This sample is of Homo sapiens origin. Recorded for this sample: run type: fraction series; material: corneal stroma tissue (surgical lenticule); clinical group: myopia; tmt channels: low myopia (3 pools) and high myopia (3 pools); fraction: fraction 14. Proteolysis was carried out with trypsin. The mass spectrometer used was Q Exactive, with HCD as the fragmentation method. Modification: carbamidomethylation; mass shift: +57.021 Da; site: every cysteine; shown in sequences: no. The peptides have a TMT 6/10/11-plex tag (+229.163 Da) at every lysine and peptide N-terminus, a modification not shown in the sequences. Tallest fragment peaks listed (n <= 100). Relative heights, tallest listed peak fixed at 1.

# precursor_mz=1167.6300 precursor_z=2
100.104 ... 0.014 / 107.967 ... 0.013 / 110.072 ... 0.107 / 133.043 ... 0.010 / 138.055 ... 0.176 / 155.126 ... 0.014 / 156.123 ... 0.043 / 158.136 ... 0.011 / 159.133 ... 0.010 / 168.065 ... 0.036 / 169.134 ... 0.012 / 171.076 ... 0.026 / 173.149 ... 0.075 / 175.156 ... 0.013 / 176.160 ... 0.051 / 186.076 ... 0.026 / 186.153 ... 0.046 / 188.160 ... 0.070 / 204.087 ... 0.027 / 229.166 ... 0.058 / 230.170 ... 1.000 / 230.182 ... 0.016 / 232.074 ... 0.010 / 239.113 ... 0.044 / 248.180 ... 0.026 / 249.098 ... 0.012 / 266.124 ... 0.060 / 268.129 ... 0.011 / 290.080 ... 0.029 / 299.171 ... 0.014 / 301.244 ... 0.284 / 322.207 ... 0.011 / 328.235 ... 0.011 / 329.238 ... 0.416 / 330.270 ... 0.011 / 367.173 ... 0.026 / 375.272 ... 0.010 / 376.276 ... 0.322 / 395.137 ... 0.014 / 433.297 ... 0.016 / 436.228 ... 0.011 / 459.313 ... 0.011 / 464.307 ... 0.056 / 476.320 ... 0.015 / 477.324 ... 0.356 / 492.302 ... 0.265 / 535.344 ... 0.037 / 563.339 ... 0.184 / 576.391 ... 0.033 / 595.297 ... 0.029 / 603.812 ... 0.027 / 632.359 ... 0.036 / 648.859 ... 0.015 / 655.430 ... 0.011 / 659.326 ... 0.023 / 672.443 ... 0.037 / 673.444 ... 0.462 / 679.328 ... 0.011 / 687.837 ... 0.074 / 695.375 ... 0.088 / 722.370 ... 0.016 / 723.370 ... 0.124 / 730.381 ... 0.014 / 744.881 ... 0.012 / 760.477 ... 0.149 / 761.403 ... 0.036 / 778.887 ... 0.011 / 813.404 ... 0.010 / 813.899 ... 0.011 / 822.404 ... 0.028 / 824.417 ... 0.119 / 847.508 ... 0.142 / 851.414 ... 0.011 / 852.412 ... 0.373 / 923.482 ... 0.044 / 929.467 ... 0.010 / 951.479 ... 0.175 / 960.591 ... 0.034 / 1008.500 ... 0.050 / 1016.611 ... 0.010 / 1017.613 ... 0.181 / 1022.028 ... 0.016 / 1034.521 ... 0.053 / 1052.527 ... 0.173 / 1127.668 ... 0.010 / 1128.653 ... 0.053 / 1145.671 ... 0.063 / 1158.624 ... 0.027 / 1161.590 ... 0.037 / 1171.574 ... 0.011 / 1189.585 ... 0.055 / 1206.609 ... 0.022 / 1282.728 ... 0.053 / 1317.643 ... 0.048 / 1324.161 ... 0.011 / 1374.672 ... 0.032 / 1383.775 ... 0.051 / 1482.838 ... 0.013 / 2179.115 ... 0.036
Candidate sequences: {"VYACEVTHQGLSSPVTK": "very strong"}
Mods: only the fixed ones; Elemental formula: C97[13C]8H170N24[15N]2O31S; Theoretical neutral mass: 2333.2455 Da; Error: -0.0 ppm; Intensity explained: 83%; Bonds covered: 16 of 16; Observed mass: 2333.245 Da
Identified fragments:
110.072,imm H
133.043,imm C(cam)
230.170,cleaved tag
232.074,internal AC
239.113,internal TH
266.124,internal HQ
290.080,internal CE
299.171,internal QGL
301.244,a1
329.238,b1
367.173,internal THQ
376.276,y1
395.137,internal YAC
436.228,internal HQGL
459.313,y2-H2O
464.307,a2
477.324,y2
492.302,b2
535.344,a3
563.339,b3
576.391,y3
595.297,b8++
655.430,y4-H2O
659.326,b9++
673.444,y4
679.328,b10-NH3++
687.837,b10++
695.375,a4
723.370,b4
760.477,y5
778.887,b12-H2O++
822.404,b13-H2O++
824.417,a5
847.508,y6
852.412,b5
923.482,a6
929.467,b15++
951.479,b6
960.591,y7
1017.613,y8
1034.521,b7-H2O
1052.527,b7
1127.668,y9-H2O
1128.653,y9-NH3
1145.671,y9
1158.624,precursor-H2O++
1161.590,a8
1171.574,b8-H2O
1189.585,b8
1282.728,y10
1317.643,b9
1374.672,b10
1383.775,y11
1482.838,y12